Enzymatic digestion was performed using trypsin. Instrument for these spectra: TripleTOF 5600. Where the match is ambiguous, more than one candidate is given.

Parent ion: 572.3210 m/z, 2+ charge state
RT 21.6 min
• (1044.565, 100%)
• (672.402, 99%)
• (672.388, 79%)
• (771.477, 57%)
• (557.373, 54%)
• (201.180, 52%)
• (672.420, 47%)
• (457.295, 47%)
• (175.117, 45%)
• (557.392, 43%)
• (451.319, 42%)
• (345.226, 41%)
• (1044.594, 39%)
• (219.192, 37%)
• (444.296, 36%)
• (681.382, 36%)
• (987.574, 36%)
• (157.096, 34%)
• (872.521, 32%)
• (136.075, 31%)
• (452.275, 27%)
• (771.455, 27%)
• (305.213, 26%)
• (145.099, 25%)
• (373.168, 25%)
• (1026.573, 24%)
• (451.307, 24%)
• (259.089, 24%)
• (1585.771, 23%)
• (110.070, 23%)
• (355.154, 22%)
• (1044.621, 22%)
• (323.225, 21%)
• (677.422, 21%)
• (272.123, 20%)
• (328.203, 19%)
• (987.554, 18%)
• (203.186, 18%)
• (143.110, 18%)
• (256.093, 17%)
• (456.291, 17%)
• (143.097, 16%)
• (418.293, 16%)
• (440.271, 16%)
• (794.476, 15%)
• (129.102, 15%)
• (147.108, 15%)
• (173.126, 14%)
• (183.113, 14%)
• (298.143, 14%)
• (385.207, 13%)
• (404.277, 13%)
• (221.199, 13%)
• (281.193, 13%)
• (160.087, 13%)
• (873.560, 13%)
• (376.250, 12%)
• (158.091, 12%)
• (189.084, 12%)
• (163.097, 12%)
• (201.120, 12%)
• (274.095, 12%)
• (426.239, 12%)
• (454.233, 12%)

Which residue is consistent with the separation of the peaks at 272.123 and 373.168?
The residue mass of threonine (T) is 101.048, which matches the gap of 101.045.

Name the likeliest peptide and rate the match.
VGDTVDLVGIR
Estimated confidence: 99%

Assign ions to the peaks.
{"129.10": "a_2+", "157.10": "b_2+", "158.09": "y_1-NH3+", "175.12": "y_1+", "272.12": "b_3+", "328.20": "y_3-NH3+", "345.23": "y_3+", "373.17": "b_4+", "385.21": "DLVG internal", "444.30": "y_4+", "454.23": "b_5-H2O+", "557.37": "y_5+", "672.40": "y_6+", "771.48": "y_7+", "872.52": "y_8+", "987.55": "y_9+", "1026.57": "y_10-H2O+", "1044.57": "y_10+"}